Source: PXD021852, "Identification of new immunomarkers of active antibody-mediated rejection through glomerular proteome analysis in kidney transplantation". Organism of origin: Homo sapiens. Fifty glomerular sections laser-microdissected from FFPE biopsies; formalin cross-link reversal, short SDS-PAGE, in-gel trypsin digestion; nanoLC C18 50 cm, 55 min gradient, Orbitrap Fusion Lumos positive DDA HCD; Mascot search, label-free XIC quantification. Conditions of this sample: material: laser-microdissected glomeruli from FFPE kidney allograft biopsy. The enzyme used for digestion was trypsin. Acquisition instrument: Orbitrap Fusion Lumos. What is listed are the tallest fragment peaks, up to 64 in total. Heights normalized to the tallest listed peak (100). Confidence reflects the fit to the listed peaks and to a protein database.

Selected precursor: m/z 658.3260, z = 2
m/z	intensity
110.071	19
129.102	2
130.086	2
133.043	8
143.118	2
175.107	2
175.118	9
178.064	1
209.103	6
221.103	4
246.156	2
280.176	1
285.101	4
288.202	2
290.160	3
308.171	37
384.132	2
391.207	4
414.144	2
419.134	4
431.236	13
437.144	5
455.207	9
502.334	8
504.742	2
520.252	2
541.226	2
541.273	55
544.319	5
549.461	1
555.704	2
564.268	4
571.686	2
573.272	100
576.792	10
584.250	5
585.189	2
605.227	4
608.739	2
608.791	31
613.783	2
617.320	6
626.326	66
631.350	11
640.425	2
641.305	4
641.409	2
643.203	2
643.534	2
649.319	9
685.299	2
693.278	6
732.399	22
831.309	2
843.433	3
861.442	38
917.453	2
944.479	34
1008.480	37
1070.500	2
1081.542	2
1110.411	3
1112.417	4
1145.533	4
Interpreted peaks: 175.118: y1 | 246.156: y2 | 431.236: y4 | 544.319: y5 | 631.350: y6 | 732.399: y7 | 861.442: y8 | 1008.480: y9 | 504.742: y9^2 | 1145.533: y10 | 573.272: y10^2 | 608.791: y11^2 | 308.171: b3 | 455.207: b4 | 584.250: b5 | 685.299: b6 | 1070.500: b10 | 843.433: y8-H2O | 944.479: y9-CH4SO | 1081.542: y10-CH4SO | 541.273: y10-CH4SO^2 | 564.268: y10-H2O^2 | 576.792: y11-CH4SO^2 | 290.160: b3-H2O | 391.207: b4-CH4SO | 520.252: b5-CH4SO | 143.118: a2 | 280.176: a3 | 626.326: parent-CH4SO^2 | 649.319: parent-H2O^2 | 209.103: int. AH | 285.101: int. HM(ox) | 414.144: int. HM(ox)E | 110.071: imm(H)
Match: VAHM(ox)ETSLGQAR, 99%
Chemical formula: C53H90N18O19S
Precursor error: +1.8 ppm
Intensity explained: 86%
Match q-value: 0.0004
Source protein: Nestin (NES, P48681)
Neutral mass: 1314.637 Da
Residues the ladder does not order: G9-Q10